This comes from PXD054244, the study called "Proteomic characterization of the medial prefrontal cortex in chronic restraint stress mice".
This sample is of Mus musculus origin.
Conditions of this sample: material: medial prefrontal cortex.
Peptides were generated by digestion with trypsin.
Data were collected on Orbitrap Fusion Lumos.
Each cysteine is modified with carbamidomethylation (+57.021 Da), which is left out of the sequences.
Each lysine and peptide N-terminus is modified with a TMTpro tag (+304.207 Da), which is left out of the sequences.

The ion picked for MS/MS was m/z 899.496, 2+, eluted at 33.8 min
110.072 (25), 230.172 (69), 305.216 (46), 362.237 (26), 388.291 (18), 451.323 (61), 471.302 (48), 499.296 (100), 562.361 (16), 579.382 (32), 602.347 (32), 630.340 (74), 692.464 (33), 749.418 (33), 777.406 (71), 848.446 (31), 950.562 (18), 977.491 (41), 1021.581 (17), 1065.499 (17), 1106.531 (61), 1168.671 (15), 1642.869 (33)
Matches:
#1 GHMFAEELQK, probability 0.99
Molecular formula: C68[13C]14H130N16[15N]4O22S; Calculated mass: 1796.9740 Da; Matched intensity: 85%; Backbone bonds with an ion: 9 of 9; From protein: Corrinoid adenosyltransferase MMAB (Mmab, Q9D273); Species: Mus musculus; Residues the ladder does not order: none
Peak assignments: b2 499.296; b3 630.340; b4 777.406; b7 1106.531; y1 451.323; a2 471.302; whole tag 305.216; b6 977.491; a4 749.418; y3 692.464; a3 602.347; y2 579.382; b5 848.446; b1 362.237; Imm-H 110.072; y5 950.562; y6 1021.581; y2-NH3 562.361; y7 1168.671